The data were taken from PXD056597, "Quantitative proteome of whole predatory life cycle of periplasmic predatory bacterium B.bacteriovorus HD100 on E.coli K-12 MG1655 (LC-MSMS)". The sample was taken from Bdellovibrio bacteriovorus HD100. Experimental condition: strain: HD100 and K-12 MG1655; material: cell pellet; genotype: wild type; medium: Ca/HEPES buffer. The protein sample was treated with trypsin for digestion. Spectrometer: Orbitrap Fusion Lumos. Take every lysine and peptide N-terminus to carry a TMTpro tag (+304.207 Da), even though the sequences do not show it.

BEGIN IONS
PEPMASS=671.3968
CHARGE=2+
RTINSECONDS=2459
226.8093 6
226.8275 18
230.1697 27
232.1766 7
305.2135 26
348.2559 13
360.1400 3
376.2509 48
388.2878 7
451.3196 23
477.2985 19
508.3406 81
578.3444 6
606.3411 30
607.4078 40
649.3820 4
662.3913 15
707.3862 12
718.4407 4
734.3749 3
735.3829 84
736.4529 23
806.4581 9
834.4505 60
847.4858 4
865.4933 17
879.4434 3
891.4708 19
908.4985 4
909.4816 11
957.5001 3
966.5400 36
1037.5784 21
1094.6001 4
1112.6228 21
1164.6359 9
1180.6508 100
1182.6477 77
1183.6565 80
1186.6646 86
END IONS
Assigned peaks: 451.3196: y1+, 508.3406: y2+, 607.4078: y3+, 736.4529: y4+, 865.4933: y5+, 966.5400: y6+, 376.2509: b1+, 477.2985: b2+, 606.3411: b3+, 735.3829: b4+, 834.4505: b5+, 891.4708: b6+, 718.4407: y4-H2O+, 847.4858: y5-H2O+, 348.2559: a1+, 578.3444: a3+, 707.3862: a4+, 806.4581: a5+, 662.3913: precursor-H2O++, 360.1400: int TEE, 305.2135: whole tag
Top hit: ATEEVGK (prob. 99%)
Formula: C46[13C]14H102N10[15N]4O19
Mass error: -0.5 ppm
Bonds covered: 6 of 6
From protein: Biopolymer transporter ExbD (B9G79_15935, A0A1Z3NBU7)
Location: 87-93
Taxon: Bdellovibrio bacteriovorus
Residues whose order the peaks leave open: none